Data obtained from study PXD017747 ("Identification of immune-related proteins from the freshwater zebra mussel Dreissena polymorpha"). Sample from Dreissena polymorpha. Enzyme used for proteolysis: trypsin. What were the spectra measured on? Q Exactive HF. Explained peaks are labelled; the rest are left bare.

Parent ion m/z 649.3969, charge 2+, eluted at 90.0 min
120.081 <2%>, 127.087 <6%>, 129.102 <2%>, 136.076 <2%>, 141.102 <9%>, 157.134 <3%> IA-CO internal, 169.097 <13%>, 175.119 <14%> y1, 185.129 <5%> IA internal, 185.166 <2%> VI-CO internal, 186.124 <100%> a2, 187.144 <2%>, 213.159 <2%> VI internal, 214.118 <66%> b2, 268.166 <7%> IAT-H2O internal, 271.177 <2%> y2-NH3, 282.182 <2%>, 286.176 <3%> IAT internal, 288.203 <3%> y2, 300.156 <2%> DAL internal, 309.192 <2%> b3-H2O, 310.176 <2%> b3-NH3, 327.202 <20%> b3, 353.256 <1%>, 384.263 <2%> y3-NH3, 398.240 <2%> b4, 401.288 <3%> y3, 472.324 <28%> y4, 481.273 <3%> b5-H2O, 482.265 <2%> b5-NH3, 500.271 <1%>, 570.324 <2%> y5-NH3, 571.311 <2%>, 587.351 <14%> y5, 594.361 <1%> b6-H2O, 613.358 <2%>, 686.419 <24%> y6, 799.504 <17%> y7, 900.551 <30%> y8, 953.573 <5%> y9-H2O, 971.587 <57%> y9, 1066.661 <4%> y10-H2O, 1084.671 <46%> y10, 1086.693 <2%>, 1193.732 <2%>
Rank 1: NVIATLVDALIR, 99%
Modified residues: none | Chemical formula: C58H104N16O17 | Monoisotopic mass: 1296.7765 Da | Neutral mass: 1296.779 Da